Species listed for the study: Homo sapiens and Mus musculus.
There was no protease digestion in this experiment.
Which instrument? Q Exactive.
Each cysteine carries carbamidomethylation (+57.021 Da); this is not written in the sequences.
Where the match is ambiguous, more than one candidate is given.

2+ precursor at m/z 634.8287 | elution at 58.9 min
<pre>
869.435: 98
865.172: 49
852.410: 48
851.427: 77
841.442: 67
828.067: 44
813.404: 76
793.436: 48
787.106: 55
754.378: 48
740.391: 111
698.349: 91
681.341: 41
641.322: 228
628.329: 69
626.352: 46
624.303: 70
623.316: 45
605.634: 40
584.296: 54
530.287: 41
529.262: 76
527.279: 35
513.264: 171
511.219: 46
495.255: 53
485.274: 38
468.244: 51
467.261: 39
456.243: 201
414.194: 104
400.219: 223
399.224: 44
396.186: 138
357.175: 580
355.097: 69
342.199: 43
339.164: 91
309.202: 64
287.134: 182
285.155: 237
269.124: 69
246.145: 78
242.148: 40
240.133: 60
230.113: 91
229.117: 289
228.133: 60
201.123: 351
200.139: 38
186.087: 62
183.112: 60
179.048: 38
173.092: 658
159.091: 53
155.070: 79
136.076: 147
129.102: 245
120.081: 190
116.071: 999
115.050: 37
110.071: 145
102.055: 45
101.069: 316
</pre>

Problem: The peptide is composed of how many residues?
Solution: 13 residues in total.

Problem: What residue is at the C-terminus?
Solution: Proline, i.e. P.

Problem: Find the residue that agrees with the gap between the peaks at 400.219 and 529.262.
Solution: Measured gap 129.043 versus residue mass 129.043: a match to glutamate (E).

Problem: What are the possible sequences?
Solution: DLQVGQVELGGGP (almost certain)

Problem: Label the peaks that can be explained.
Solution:
Q immonium: 101.07
E immonium: 102.06
internal-GG: 115.05
y1: 116.07
y2: 173.09
internal-GQ: 186.09
internal-QV-28: 200.14
a2: 201.12
internal-QV: 228.13
b2: 229.12
y3: 230.11
internal-LQ: 242.15
y4-18: 269.12
internal-QVG: 285.16
y4: 287.13
b3-18: 339.16
internal-VEL: 342.20
b3: 357.18
internal-VELG: 399.22
y5: 400.22
internal-GQVE: 414.19
b4: 456.24
b5-18: 495.26
b5: 513.26
y6: 529.26
b6-18: 623.32
b6-17: 624.30
y7: 628.33
b6: 641.32
b7: 740.39
y9: 813.40
a8: 841.44
b8-18: 851.43
b8-17: 852.41
b8: 869.44

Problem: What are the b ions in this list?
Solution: b2, b3, b4, b5, b6, b7 and b8.